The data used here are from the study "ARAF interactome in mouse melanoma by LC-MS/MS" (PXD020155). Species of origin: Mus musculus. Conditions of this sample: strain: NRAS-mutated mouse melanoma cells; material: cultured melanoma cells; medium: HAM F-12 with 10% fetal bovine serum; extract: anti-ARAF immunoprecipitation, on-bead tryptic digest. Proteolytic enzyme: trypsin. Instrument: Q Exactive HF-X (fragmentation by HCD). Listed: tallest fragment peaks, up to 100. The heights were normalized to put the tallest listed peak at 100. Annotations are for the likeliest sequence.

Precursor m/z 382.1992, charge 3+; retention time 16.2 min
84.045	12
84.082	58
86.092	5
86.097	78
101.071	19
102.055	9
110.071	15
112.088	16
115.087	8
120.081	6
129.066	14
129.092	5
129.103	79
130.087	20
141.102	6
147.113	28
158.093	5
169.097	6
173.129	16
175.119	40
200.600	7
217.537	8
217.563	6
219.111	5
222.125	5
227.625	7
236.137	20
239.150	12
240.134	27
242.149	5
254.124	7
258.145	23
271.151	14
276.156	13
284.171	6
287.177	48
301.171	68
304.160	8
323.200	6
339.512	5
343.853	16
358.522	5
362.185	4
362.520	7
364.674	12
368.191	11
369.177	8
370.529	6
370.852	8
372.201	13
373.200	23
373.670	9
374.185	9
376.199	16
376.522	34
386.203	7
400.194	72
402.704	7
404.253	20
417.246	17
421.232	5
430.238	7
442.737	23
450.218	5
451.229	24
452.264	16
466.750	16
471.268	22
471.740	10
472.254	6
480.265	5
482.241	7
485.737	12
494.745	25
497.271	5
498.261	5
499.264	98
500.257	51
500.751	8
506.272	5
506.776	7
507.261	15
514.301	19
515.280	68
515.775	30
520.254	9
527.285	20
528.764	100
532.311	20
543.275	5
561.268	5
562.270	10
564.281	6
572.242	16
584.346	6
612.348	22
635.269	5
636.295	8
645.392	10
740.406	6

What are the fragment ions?
mz,ion
175.119,y(1)+
304.160,y(2)+
417.246,y(3)+
287.177,y(4)++
373.200,y(6)++
301.171,y(7)+++
339.512,y(8)+++
358.522,y(9)+++
129.066,b(2)+
400.194,b(4)+
200.600,b(4)++
572.242,b(6)+
364.674,b(7)++
485.737,b(9)++
158.093,y(1)-NH3+
442.737,y(7)-NH3++
500.257,y(8)-NH3++
528.764,y(9)-NH3++
101.071,a(2)+
372.201,a(4)+
376.199,precursor-H2O+++
376.522,precursor-NH3+++
84.045,imm. E-H2O
86.097,imm. L/I
102.055,imm. E
112.088,imm. R-NH3

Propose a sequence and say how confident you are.
AGDRGDRLER [99%]